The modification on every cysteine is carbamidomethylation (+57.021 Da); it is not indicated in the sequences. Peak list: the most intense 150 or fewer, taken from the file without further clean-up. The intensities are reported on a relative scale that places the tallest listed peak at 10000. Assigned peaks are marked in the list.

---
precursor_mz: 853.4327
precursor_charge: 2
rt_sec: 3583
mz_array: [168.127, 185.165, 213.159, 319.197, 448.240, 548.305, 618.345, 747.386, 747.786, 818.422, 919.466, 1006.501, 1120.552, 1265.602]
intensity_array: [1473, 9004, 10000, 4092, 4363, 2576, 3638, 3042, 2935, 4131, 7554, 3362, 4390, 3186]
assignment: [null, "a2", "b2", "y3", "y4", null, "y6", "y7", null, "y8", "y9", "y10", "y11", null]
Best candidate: VLAGTGSNSTAEAVEATK, 99%
Mods: none; Chemical formula: C70H120N20O29; Monoisotopic mass: 1704.8530 Da; Precursor mass error: -1.3 ppm; Cleavages seen: 9 of 17; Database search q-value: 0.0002; Neutral mass: 1704.851 Da; Order not fixed by the main ion series: V1-L2, A3-S7, A13-V14, A16-K18

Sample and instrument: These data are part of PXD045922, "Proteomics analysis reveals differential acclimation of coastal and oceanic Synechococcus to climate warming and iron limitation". Peptides were produced with trypsin as the protease. The experiment used Q Exactive as its mass spectrometer.